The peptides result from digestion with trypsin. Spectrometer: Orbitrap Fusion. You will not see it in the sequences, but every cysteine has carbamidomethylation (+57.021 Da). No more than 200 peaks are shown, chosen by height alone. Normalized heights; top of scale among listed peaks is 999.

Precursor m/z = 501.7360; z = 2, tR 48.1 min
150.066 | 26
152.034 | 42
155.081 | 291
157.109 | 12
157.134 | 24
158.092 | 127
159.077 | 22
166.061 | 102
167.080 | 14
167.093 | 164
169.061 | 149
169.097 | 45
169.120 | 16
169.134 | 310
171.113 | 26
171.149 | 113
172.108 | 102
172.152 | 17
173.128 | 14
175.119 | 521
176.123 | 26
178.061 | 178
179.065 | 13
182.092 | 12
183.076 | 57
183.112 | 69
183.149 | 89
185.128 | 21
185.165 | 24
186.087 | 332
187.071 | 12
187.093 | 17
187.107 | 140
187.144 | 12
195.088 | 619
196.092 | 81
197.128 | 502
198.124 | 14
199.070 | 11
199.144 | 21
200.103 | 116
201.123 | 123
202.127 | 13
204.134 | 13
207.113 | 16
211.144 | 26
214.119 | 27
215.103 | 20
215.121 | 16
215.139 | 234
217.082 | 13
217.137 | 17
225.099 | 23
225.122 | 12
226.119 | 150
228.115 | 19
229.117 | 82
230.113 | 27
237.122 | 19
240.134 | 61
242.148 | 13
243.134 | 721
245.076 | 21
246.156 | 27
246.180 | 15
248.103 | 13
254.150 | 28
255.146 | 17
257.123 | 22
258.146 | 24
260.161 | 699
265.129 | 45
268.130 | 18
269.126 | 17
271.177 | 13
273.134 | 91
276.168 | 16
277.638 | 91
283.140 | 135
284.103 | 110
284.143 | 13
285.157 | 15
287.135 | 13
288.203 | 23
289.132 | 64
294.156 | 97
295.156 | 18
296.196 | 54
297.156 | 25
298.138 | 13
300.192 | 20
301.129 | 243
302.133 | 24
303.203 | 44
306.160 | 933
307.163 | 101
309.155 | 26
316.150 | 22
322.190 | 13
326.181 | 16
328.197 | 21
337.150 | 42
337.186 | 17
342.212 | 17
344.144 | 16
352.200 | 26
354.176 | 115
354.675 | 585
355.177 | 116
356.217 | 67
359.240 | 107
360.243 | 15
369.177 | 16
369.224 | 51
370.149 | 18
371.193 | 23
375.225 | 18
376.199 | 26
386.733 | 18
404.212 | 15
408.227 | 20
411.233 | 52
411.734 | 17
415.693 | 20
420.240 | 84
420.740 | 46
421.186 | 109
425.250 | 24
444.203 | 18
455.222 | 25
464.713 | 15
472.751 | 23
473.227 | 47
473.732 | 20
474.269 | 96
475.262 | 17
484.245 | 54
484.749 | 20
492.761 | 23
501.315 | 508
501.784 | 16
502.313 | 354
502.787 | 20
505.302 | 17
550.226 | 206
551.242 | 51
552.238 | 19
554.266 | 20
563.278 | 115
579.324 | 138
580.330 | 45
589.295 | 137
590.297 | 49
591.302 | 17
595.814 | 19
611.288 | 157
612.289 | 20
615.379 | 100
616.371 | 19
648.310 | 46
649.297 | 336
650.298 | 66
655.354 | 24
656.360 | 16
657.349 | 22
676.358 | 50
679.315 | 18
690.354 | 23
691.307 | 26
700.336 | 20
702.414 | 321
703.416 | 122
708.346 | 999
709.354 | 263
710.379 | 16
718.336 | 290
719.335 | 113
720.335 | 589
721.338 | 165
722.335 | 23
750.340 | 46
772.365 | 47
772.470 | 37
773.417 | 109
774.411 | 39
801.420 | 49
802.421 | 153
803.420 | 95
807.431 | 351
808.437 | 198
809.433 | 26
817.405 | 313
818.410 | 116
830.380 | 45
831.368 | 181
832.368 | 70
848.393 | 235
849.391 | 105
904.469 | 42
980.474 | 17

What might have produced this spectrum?
1) GPQAVEDMR, 99%

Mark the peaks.
155.081	b2+
157.109	y1-H2O+
158.092	y1-NH3+
175.119	y1+
176.123	y1+ 13C
255.146	a3+
265.129	b3-H2O+
283.140	b3+
284.143	b3+ 13C
289.132	y2-NH3+
297.156	internal-PQA
306.160	y2+
307.163	y2+ 13C
316.150	y5-H2O++
326.181	a4+
337.150	b4-NH3+
344.144	internal-VED
354.176	b4+
415.693	y7-H2O++
421.186	y3+
464.713	y8-NH3++
473.227	y8++
473.732	y8++ 13C
550.226	y4+
649.297	y5+
650.298	y5+ 13C
720.335	y6+
721.338	y6+ 13C
830.380	y7-H2O+
831.368	y7-NH3+
832.368	y7-NH3+ 13C
848.393	y7+
849.391	y7+ 13C

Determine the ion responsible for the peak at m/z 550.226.
The peak at m/z 550.226 is the ion y4+, which here means the last 4 residues (EDMR), charge 1+.

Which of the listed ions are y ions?
y1, y2, y3, y4, y5, y6, y7 and y8.

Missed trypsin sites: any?
None were missed.

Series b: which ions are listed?
b2, b3 and b4.